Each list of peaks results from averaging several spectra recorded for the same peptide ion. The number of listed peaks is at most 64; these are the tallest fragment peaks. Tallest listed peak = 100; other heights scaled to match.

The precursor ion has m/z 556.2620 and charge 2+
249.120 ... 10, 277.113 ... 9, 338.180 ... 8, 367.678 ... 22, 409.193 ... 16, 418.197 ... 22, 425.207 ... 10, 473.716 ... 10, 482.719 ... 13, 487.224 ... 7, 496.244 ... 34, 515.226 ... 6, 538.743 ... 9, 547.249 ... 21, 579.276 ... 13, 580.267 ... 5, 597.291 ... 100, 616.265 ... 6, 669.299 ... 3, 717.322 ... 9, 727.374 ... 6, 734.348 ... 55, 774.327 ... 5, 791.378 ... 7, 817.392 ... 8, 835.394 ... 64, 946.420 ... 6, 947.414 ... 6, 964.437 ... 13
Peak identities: 338.180 -> y2, 425.207 -> y3, 496.244 -> y4, 597.291 -> y5, 734.348 -> y6, 367.678 -> y6++, 835.394 -> y7, 418.197 -> y7++, 964.437 -> y8, 482.719 -> y8++, 277.113 -> b2, 515.226 -> b4, 616.265 -> b5, 774.327 -> b7, 579.276 -> y5-H2O, 580.267 -> y5-NH3, 717.322 -> y6-NH3, 817.392 -> y7-H2O, 409.193 -> y7-H2O++, 946.420 -> y8-H2O, 947.414 -> y8-NH3, 473.716 -> y8-H2O++, 669.299 -> b6-H2O, 249.120 -> a2, 487.224 -> a4, 547.249 -> precursor-H2O++
Best hit: FETHTASYR
Est. probability: 0.99
Calculated mass: 1110.5094 Da

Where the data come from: The analysed material came from Zea mays. Fragmentation was carried out by CID.